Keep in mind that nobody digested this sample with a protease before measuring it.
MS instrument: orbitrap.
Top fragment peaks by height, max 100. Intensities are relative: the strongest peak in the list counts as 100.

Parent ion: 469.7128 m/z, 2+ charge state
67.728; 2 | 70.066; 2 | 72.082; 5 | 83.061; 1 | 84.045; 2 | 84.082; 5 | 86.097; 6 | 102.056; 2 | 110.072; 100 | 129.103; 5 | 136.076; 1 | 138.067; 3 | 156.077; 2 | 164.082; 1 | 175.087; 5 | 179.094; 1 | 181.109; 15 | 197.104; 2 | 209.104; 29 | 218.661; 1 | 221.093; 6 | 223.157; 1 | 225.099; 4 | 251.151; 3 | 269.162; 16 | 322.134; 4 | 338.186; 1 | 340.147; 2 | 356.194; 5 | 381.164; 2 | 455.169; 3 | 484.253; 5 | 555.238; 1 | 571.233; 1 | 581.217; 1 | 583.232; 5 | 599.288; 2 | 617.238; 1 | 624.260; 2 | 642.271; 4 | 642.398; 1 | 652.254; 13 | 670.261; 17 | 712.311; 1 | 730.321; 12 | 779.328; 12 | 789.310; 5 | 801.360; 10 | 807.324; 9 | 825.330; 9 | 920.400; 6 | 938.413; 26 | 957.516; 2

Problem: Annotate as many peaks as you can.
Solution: 269.162 y2 +HL; 356.194 y3 +S; 484.253 y5 +GA; 730.321 y7 +MD; 801.360 y8 +A; 209.104 b2 +HA; 340.147 b3 +M; 455.169 b4 +D; 583.232 b6 +GA; 670.261 b7 +S; 807.324 b8 +H; 251.151 y2-H2O; 338.186 y3-H2O; 712.311 y7-H2O; 322.134 b3-H2O; 652.254 b7-H2O; 789.310 b8-H2O; 181.109 a2; 555.238 a6; 642.271 a7; 779.328 a8; 938.413 parent; 197.104 int(SH-CO); 225.099 int(SH); 86.097 imm L/I; 110.072 imm H

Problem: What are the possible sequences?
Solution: HAMDGASHL
ID confidence: firm, 99%
Not ruled out: none found

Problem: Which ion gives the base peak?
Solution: The peak at m/z 110.072 is assigned to imm H, which represents the immonium ion of histidine.